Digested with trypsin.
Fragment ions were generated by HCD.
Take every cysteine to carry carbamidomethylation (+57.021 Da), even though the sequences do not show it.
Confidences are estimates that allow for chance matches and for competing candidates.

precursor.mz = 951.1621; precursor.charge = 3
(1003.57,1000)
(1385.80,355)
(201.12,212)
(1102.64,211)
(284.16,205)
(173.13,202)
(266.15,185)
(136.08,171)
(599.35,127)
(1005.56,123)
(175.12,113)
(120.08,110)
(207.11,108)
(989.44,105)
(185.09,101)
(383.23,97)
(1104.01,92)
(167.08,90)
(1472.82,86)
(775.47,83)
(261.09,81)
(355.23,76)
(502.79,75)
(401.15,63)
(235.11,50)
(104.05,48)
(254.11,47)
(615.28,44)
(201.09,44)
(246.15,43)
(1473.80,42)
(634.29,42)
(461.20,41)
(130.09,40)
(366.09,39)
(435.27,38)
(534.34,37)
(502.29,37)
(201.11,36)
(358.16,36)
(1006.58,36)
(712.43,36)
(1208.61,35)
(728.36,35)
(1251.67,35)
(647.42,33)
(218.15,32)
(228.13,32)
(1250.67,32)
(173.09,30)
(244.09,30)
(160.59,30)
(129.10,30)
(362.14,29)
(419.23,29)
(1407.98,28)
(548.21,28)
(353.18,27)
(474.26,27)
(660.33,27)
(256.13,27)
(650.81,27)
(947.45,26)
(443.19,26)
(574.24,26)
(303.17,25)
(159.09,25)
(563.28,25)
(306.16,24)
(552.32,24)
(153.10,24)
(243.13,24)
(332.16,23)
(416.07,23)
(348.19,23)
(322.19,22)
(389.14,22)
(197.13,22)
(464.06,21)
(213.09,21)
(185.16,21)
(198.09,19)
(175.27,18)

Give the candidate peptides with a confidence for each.
TVMETALNEYNLSPSVVPMQLVLFR (99%)

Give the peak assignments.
{"175.12": "y1 +R", "322.19": "y2 +F", "435.27": "y3 +L", "534.34": "y4 +V", "647.42": "y5 +L", "775.47": "y6 +Q", "1003.57": "y8 +PM", "502.29": "y8(2+)", "1102.64": "y9 +V", "1385.80": "y12 +PSV", "1472.82": "y13 +S", "201.12": "b2 +TV", "332.16": "b3 +M", "461.20": "b4 +E", "443.19": "b4-H2O", "615.28": "b6-H2O", "728.36": "b7-H2O", "173.13": "a2", "167.08": "int. SP-H2O", "173.09": "int. TA", "185.09": "int. SP", "197.13": "int. VP", "228.13": "int. LN", "244.09": "int. NE", "261.09": "int. ME", "266.15": "int. PSV-H2O", "284.16": "int. PSV", "362.14": "int. MET", "383.23": "int. PSVV", "104.05": "immonium M", "120.08": "immonium F", "136.08": "immonium Y"}

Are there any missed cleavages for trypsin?
Missed cleavages: none.

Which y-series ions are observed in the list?
y1, y2, y3, y4, y5, y6, y8, y9, y12 and y13.

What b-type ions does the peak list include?
b2, b3 and b4.

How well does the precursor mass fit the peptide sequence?
The error is -0.5 ppm relative to the theoretical m/z of 951.1626.